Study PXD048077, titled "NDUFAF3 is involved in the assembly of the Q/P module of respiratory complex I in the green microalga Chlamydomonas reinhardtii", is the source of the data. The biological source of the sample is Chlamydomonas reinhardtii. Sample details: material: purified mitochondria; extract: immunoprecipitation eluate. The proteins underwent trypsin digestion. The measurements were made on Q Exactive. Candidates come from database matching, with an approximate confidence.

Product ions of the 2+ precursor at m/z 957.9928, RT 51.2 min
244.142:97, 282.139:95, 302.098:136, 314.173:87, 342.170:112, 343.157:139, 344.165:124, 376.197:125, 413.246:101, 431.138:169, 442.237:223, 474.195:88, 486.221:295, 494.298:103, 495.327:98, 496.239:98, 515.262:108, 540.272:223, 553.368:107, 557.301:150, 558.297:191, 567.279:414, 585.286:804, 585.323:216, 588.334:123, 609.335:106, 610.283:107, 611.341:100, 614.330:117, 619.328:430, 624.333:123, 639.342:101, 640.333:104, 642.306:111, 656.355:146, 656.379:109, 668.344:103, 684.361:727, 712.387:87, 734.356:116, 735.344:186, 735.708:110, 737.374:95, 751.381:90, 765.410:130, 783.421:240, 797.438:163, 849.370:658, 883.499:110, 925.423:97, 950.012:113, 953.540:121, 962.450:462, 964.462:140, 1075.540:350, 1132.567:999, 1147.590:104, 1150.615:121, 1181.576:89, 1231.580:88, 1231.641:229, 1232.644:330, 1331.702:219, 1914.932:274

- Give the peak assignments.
  619.328 (y5), 734.356 (y6), 849.370 (y7), 962.450 (y8), 1075.540 (y9), 1132.567 (y10), 1231.641 (y11), 343.157 (b4), 585.286 (b6), 684.361 (b7), 783.421 (b8), 953.540 (b10), 567.279 (b6-H2O), 765.410 (b8-H2O), 302.098 (internal GDE), 314.173 (internal AEI), 431.138 (internal N(deam)DAE), 1232.644 (y11 iso1)

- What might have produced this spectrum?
  AVGDELVVGLIN(deam)DAEIMR, strong, 95%